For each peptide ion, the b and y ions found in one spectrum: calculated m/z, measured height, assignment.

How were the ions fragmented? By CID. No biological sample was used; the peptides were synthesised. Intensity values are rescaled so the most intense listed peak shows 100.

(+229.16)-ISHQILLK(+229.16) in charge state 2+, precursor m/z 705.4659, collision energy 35
[343.25, 46.2] b1
[348.21, 6.2] b4 2+
[358.27, 2.5] y4 2+
[376.28, 90.0] y1
[404.75, 6.2] b5 2+
[422.30, 2.5] y5 2+
[430.29, 33.7] b2
[461.29, 3.8] b6 2+
[489.36, 70.0] y2
[490.83, 5.0] y6 2+
[517.83, 3.8] b7 2+
[534.34, 6.2] y7 2+
[567.35, 38.7] b3
[602.44, 100.0] y3
[695.40, 65.0] b4
[715.53, 57.5] y4
[808.49, 61.2] b5
[843.59, 56.2] y5
[921.57, 66.3] b6
[980.65, 48.8] y6
[1034.66, 60.0] b7
[1067.68, 98.7] y7

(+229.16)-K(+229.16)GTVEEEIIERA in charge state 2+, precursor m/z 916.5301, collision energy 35
[375.20, 3.0] y3
[430.23, 1.0] y7 2+
[488.28, 9.0] y4
[494.75, 2.0] y8 2+
[551.83, 20.0] b6 2+
[587.43, 39.0] b1
[594.81, 3.0] y10 2+
[601.37, 44.0] y5
[616.35, 100.0] b7 2+
[623.32, 2.0] y11 2+
[644.45, 8.0] b2
[672.89, 82.0] b8 2+
[729.43, 24.0] b9 2+
[730.41, 59.0] y6
[745.50, 13.0] b3
[793.96, 35.0] b10 2+
[844.57, 17.0] b4
[859.45, 54.0] y7
[872.01, 99.0] b11 2+
[973.61, 48.0] b5
[988.49, 11.0] y8
[1087.56, 14.0] y9
[1102.65, 51.0] b6
[1188.61, 10.0] y10
[1231.69, 47.0] b7
[1245.63, 59.0] y11
[1344.78, 22.0] b8
[1457.86, 12.0] b9
[1586.90, 27.0] b10

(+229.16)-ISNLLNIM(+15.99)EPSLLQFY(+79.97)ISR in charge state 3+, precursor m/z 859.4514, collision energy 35
[262.15, 3.0] y2
[343.25, 4.0] b1
[375.24, 9.0] y3
[383.17, 2.0] y5 2+
[430.29, 2.0] b2
[447.20, 3.0] y6 2+
[503.74, 7.0] y7 2+
[544.33, 5.0] b3
[560.28, 4.0] y8 2+
[603.80, 2.0] y9 2+
[618.26, 27.0] y4
[652.33, 100.0] y10 2+
[657.41, 15.0] b4
[716.85, 16.0] y11 2+
[765.33, 36.0] y5
[770.50, 41.0] b5
[790.36, 31.0] y12 2+
[846.91, 35.0] y13 2+
[884.54, 37.0] b6
[893.39, 13.0] y6
[903.93, 10.0] y14 2+
[960.47, 5.0] y15 2+
[997.62, 52.0] b7
[1006.48, 46.0] y7
[1017.01, 3.0] y16 2+
[1074.03, 4.0] y17 2+
[1117.55, 3.0] y18 2+
[1119.56, 10.0] y8
[1144.66, 30.0] b8
[1206.59, 7.0] y9
[1273.70, 84.0] b9
[1303.64, 46.0] y10
[1432.69, 7.0] y11
[1457.79, 1.0] b11
[1570.87, 2.0] b12
[1579.72, 5.0] y12
[1683.96, 2.0] b13
[1812.01, 1.0] b14

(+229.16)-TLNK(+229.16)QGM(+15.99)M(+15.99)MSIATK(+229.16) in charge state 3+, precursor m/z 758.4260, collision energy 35
[376.28, 44.4] y1
[458.31, 22.2] b4 2+
[477.32, 33.3] y2
[513.78, 100.0] y7 2+
[522.33, 22.2] b5 2+
[548.36, 55.6] y3
[550.85, 11.1] b6 2+
[558.34, 11.1] b3
[587.30, 11.1] y8 2+
[624.36, 22.2] b7 2+
[661.44, 22.2] y4
[679.84, 11.1] y10 2+
[748.48, 44.4] y5
[806.92, 11.1] b10 2+
[863.46, 33.3] b11 2+
[898.98, 22.2] b12 2+
[915.60, 22.2] b4
[949.50, 22.2] b13 2+
[972.03, 11.1] y13 2+
[1026.55, 55.6] y7
[1358.67, 22.2] y10

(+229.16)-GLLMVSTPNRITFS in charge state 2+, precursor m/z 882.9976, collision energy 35
[287.19, 10.2] b1
[400.28, 37.3] b2
[468.25, 1.7] y8 2+
[513.36, 44.1] b3
[561.30, 3.4] y10 2+
[623.35, 3.4] y5
[626.82, 5.1] y11 2+
[644.40, 49.1] b4
[649.88, 25.4] b10 2+
[706.42, 16.9] b11 2+
[737.39, 13.6] y6
[739.91, 6.8] y13 2+
[743.47, 50.8] b5
[756.94, 57.6] b12 2+
[830.50, 100.0] b6
[834.45, 55.9] y7
[931.55, 22.0] b7
[935.49, 15.3] y8
[1022.53, 42.4] y9
[1028.60, 1.7] b8
[1121.59, 35.6] y10
[1142.64, 1.7] b9
[1252.64, 30.5] y11
[1365.72, 16.9] y12
[1411.83, 1.7] b11
[1478.80, 6.8] y13
[1512.88, 1.7] b12

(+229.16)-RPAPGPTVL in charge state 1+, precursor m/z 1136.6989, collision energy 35
[386.27, 34.0] b1
[429.27, 6.0] y4
[483.32, 4.0] b2
[486.29, 1.0] y5
[554.36, 19.0] b3
[583.34, 100.0] y6
[651.41, 2.0] b4
[654.38, 4.0] y7
[708.44, 17.0] b5
[751.43, 48.0] y8
[805.49, 2.0] b6
[906.54, 20.0] b7
[1005.60, 45.0] b8

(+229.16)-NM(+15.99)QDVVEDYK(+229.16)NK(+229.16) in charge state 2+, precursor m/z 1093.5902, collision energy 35
[376.28, 24.0] y1
[490.32, 16.0] y2
[619.31, 7.0] b3
[677.39, 5.0] y7 2+
[726.93, 5.0] y8 2+
[734.33, 5.0] b4
[784.44, 6.0] y9 2+
[833.40, 3.0] b5
[847.58, 11.0] y3
[848.47, 6.0] y10 2+
[848.93, 7.0] b10 2+
[905.96, 51.0] b11 2+
[932.47, 8.0] b6
[1010.64, 9.0] y4
[1061.51, 100.0] b7
[1125.67, 5.0] y5
[1176.54, 10.0] b8
[1254.71, 7.0] y6
[1339.60, 7.0] b9
[1353.78, 3.0] y7
[1452.85, 6.0] y8
[1567.87, 3.0] y9
[1695.93, 8.0] y10
[1696.86, 28.0] b10
[1810.90, 7.0] b11
[1842.97, 2.0] y11